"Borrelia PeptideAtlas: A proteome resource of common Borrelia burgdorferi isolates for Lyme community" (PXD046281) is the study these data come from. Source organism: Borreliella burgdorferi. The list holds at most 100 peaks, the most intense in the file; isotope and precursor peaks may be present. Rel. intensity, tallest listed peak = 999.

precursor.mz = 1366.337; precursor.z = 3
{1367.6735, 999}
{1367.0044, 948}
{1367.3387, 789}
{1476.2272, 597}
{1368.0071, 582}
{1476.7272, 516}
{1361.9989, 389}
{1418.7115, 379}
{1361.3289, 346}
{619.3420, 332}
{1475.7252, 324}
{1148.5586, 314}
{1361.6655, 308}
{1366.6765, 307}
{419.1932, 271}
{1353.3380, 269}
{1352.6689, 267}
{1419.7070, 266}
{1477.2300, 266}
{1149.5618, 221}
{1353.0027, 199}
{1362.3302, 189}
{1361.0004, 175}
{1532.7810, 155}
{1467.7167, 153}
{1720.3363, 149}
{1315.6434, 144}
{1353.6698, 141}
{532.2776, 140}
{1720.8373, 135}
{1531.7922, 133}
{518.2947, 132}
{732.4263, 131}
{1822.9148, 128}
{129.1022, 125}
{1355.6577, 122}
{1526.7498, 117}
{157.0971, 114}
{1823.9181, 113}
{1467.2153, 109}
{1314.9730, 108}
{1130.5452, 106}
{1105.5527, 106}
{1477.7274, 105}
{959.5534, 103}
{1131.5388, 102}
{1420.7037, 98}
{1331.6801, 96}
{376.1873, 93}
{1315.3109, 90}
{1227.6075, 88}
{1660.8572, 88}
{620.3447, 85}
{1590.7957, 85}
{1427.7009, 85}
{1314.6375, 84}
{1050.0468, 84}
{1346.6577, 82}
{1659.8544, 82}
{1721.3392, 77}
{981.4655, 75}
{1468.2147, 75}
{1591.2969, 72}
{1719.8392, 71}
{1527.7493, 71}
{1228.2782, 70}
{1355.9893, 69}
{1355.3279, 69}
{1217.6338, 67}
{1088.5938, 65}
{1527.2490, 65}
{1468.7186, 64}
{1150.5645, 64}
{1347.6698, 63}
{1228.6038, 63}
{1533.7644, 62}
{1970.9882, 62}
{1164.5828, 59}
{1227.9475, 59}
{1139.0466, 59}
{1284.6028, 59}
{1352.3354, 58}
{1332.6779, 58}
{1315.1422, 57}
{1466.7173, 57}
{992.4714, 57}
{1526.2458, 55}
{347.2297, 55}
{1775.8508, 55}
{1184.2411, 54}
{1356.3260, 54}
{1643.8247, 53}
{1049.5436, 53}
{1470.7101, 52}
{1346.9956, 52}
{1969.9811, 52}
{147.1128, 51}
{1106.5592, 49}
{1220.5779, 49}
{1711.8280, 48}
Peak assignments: 129.10: y1-H2O, 147.11: y1, 347.23: y3, 376.19: internal-FDL, 518.29: y5, 619.34: y6, 620.34: y6 iso1, 732.43: y7, 959.55: y9, 1049.54: y18++, 1050.05: y18++ iso1, 1088.59: y10, 1130.55: b10-NH3, 1131.54: b10-NH3 iso1, 1217.63: y11, 1314.64: y23++, 1315.14: y23++ iso1, 1315.64: y23++ iso2, 1331.68: y12, 1332.68: y12 iso1, 1418.71: y13, 1419.71: y13 iso1, 1420.70: y13 iso2, 1466.72: y26-H2O++, 1467.22: y26-H2O++ iso1, 1467.72: y26-H2O++ iso2, 1468.21: y26-H2O++ iso3, 1475.73: y26++, 1476.23: y26++ iso1, 1476.73: y26++ iso2, 1477.23: y26++ iso3, 1526.25: y27++, 1526.75: y27++ iso1, 1527.25: y27++ iso2, 1527.75: y27++ iso3, 1531.79: y14, 1532.78: y14 iso1, 1533.76: y14 iso2, 1659.85: y15, 1660.86: y15 iso1, 1719.84: y31++, 1720.34: y31++ iso1, 1720.84: y31++ iso2, 1721.34: y31++ iso3, 1822.91: y16, 1823.92: y16 iso1, 1969.98: y17, 1970.99: y17 iso1
Top hit: (+42.01)-IFDLQGSDKTPPQATENDKFYQISNEENLITGNSLK - very likely or IFDLQGSDK(+42.01)TPPQATENDKFYQISNEENLITGNSLK - long shot
Modifications: acetylation on the N-terminus
Monoisotopic mass: 4095.9913 Da
Intensity explained: 41%
Observed mass: 4095.989 Da
Stretches of unproven order: I1-Q5, G6-K9, P11-Q13, A14-D18, N28-L29, G32-N33, S34-L35